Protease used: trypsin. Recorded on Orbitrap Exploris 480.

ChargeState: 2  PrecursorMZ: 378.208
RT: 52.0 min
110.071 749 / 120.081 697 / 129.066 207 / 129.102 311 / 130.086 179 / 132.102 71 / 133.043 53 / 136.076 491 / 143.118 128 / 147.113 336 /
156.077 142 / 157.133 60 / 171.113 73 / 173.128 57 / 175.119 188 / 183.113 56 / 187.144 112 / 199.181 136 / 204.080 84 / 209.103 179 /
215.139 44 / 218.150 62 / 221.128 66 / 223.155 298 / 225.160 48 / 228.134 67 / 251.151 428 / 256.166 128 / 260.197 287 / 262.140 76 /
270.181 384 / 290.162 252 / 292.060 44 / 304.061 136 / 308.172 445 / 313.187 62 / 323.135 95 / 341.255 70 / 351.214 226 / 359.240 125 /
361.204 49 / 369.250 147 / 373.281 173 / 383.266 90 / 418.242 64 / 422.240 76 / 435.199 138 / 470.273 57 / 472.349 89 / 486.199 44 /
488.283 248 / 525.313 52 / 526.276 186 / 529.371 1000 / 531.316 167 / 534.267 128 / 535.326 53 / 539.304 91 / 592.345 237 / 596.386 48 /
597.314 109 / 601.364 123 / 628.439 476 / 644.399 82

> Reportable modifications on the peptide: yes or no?
Negative.

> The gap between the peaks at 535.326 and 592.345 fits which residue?
A gap of 57.019 fits glycine (G), residue mass 57.021.

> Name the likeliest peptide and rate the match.
#1 YGLGFAK - 95%

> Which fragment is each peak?
147.113,y1+ +K
218.150,y2+ +A
422.240,y4+ +GF
535.326,y5+ +L
592.345,y6+ +G
129.102,y1-H2O+
130.086,y1-NH3+
120.081,F immonium
136.076,Y immonium

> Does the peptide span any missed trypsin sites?
It has none.

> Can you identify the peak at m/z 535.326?
Ion: y5+. m/z: 535.326. Corresponds to the last 5 residues (LGFAK), charge 1+.

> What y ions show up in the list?
y1, y2, y4, y5 and y6.